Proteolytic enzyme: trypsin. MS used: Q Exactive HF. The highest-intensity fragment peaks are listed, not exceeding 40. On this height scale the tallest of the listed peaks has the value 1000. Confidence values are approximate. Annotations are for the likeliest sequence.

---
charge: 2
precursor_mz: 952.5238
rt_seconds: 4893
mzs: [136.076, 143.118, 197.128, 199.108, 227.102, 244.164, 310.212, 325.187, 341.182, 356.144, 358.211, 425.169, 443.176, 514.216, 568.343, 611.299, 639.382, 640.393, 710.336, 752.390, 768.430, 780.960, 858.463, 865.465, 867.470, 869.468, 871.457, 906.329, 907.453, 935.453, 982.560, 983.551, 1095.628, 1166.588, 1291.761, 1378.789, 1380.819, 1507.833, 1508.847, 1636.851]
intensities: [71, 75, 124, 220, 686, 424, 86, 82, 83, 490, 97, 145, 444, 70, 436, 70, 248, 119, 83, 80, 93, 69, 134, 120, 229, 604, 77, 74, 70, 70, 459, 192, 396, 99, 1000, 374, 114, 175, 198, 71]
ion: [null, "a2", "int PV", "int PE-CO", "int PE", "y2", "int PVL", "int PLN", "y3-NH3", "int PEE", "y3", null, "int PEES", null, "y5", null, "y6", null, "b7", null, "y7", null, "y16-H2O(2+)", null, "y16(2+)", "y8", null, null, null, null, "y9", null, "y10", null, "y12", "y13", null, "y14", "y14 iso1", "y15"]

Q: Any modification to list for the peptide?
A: No modifications to list.

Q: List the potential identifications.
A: VAPEESPVLLTEAPLNPK, 99%

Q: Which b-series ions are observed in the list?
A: b7.